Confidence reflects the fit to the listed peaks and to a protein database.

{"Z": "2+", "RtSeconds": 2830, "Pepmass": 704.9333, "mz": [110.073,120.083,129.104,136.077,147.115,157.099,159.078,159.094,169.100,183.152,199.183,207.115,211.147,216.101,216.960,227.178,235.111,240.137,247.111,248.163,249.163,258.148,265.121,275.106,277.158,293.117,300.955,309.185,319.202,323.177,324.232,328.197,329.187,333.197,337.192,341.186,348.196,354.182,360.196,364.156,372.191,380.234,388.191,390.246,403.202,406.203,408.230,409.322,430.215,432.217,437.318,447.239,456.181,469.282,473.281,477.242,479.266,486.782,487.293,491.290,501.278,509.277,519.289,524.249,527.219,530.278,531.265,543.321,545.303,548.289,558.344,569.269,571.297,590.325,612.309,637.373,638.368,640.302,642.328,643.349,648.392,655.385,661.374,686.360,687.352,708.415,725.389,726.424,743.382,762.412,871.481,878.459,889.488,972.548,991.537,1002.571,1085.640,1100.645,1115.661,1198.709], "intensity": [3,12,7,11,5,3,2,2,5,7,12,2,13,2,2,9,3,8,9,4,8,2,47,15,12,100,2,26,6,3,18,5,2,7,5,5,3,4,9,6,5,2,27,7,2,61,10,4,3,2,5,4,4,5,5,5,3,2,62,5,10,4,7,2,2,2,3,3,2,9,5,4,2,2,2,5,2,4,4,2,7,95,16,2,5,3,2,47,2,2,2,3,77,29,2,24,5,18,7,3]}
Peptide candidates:
  LPILPLTEQEKK, 0.90
Mods: none
Chemical formula: C65H113N15O19
Matched intensity: 11%
Ion assignments: 147.115 [y1]; 762.412 [y6]; 972.548 [y8]; 486.782 [y8++]; 1085.640 [y9]; 543.321 [y9++]; 1198.709 [y10]; 648.392 [y11++]; 211.147 [b2]; 324.232 [b3]; 437.318 [b4]; 129.104 [y1-H2O]; 643.349 [y5-H2O]; 183.152 [a2]; 409.322 [a4]
Probably mixed in: EYLIYAPAPAATK, 2+, precursor 704.38. Ions: 248.163 [y2]; 293.117 [b2]; 319.202 [y3]; 406.203 [b3]; 487.293 [y5]; 519.289 [b4]; 655.385 [y7]; 726.424 [y8]; 889.488 [y9]; 1002.571 [y10]; 1115.661 [y11]

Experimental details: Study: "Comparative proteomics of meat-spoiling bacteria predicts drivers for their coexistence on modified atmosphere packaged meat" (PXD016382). Five meat-spoiling bacteria (Brochothrix thermosphacta and four lactic acid bacteria of the genera Carnobacterium and Leuconostoc) were grown in a meat simulation medium under constant aeration with air, 100% N2, 30% CO2/70% O2 or 30% CO2/70% N2. The study asks how oxygen and carbon dioxide reshape each species' proteome, using label-free quantitative proteomics of exponential-phase cells from triplicate cultures. Enzyme: trypsin. MS2 spectra: HCD, acquired on Q Exactive HF-X.